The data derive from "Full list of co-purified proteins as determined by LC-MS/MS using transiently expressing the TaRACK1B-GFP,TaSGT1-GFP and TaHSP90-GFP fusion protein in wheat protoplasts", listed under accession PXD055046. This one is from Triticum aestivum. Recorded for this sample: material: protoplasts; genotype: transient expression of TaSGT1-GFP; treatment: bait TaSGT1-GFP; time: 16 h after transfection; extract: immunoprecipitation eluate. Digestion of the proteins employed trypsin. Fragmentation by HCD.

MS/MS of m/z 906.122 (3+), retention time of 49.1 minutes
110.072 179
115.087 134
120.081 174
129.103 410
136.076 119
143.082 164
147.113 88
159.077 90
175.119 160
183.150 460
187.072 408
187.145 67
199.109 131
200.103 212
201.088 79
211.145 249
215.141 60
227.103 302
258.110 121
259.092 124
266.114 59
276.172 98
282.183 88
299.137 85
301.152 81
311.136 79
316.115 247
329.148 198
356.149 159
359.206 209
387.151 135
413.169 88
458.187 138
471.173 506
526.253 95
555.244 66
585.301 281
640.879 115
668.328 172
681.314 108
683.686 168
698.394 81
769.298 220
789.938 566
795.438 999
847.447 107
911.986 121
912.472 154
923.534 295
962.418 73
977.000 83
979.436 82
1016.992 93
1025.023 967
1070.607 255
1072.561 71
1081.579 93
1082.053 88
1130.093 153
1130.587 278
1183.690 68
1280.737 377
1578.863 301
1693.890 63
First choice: AAGEEPLPEEDPSNPIFKPLPEPSR
How sure: 0.99
Mods: none | Elemental formula: C121H186N30O41 | Bonds covered: 18 of 24 | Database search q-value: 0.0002 | Neutral mass: 2715.344 Da | Residues whose order the peaks leave open: P8-E9, P12-N14, P21-E22, P23-S24
Annotation:
* 115.087 = a2
* 120.081 = immonium F
* 143.082 = b2
* 159.077 = int GE-CO
* 175.119 = y1
* 183.150 = int PL-CO
* 187.072 = int GE
* 199.109 = int EP-CO
* 200.103 = b3
* 211.145 = int PL
* 227.103 = int EP
* 258.110 = int AGE
* 259.092 = int EE
* 276.172 = int FK
* 299.137 = int PSN
* 301.152 = a4
* 311.136 = b4-H2O
* 316.115 = int GEE
* 329.148 = b4
* 356.149 = int EEP
* 359.206 = y3
* 387.151 = int AGEE
* 413.169 = int GEEP
* 458.187 = b5
* 471.173 = int PEED
* 555.244 = b6
* 585.301 = y5
* 640.879 = y11++
* 668.328 = b7
* 681.314 = int PLPEED
* 698.394 = y6
* 789.938 = y14++
* 795.438 = y7
* 847.447 = y15++
* 911.986 = y16++
* 923.534 = y8
* 1025.023 = y18++
* 1070.607 = y9
* 1072.561 = y19-H2O++
* 1081.579 = y19++
* 1130.093 = y20++
* 1130.587 = y20++ isotope
* 1183.690 = y10
* 1280.737 = y11
* 1578.863 = y14
* 1693.890 = y15